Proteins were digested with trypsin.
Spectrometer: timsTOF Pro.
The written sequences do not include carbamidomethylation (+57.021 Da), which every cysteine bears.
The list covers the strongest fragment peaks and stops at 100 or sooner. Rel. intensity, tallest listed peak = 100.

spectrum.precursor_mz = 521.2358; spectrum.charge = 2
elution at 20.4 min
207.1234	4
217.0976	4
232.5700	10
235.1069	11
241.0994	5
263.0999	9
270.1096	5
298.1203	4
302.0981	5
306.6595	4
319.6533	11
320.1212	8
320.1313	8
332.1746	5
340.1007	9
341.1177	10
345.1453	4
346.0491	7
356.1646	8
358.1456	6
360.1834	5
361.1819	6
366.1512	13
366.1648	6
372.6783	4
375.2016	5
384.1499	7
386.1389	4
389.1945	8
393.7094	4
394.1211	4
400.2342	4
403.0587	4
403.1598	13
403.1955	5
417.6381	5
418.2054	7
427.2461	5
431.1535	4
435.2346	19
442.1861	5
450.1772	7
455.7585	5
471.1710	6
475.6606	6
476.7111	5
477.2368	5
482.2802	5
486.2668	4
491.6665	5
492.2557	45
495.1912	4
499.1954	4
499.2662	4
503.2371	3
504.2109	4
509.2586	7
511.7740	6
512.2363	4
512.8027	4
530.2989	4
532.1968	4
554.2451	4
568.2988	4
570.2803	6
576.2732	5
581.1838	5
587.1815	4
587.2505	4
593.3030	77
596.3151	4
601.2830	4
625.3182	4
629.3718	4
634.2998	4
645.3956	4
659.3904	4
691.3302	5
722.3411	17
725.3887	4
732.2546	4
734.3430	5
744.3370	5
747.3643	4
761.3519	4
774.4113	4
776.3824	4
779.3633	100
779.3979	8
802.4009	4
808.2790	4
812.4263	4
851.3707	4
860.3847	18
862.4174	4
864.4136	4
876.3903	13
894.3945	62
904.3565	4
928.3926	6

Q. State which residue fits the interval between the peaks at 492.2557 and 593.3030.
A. With a residue mass of 101.0477, threonine (T) matches the gap of 101.0473.

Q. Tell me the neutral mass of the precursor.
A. First m/z − 1.00728, then × 2: 1040.457 Da.

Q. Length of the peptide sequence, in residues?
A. It contains 9 residues.

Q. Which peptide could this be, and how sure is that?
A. FDGETGPYR (prob. 99%)

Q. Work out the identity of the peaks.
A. 779.3633 [y7] | 593.3030 [y5] | 894.3945 [y8] | 492.2557 [y4] | 435.2346 [y3] | 722.3411 [y6] | 876.3903 [y8-H2O] | 235.1069 [a2] | 263.0999 [b2] | 320.1212 [b3] | 418.2054 [y3-NH3] | 576.2732 [y5-NH3] | 302.0981 [DGE internal] | 761.3519 [y7-H2O] | 512.2363 [prec-H2O 2+] | 431.1535 [b4-H2O] | 532.1968 [b5-H2O]

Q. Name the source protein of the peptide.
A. Anthranilate phosphoribosyltransferase (trpD, B8GWP8), residues 280 to 288.

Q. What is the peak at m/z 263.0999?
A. The signal at m/z 263.0999 corresponds to b2, namely the first 2 residues (FD), charge 1+.